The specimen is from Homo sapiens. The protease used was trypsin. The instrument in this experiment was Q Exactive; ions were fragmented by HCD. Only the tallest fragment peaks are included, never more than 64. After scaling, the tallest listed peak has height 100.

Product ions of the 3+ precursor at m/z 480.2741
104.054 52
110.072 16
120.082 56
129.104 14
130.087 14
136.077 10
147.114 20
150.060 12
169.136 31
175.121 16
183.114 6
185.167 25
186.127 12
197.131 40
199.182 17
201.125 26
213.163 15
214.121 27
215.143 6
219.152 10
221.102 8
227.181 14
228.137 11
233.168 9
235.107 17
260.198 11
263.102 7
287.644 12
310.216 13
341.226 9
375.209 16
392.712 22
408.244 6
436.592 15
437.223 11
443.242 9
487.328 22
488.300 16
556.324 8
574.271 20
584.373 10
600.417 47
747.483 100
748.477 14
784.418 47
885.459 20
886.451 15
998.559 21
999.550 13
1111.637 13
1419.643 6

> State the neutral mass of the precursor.
Neutral mass = 3 × (m/z − 1.00728) = 1437.800 Da.

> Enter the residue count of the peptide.
It has 12 residues.

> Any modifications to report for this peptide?
No, there is none to report.

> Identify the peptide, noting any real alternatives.
MPVILTPLHFDR, probability 0.99

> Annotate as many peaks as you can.
y1: 175.12
y3: 437.22
y4: 574.27
y4 2+: 287.64
y6: 784.42
y6 2+: 392.71
y7: 885.46
y7 2+: 443.24
y8: 998.56
y9: 1111.64
y9 2+: 556.32
y11 3+: 436.59
internal PVI: 310.22
M immonium: 104.05
H immonium: 110.07
F immonium: 120.08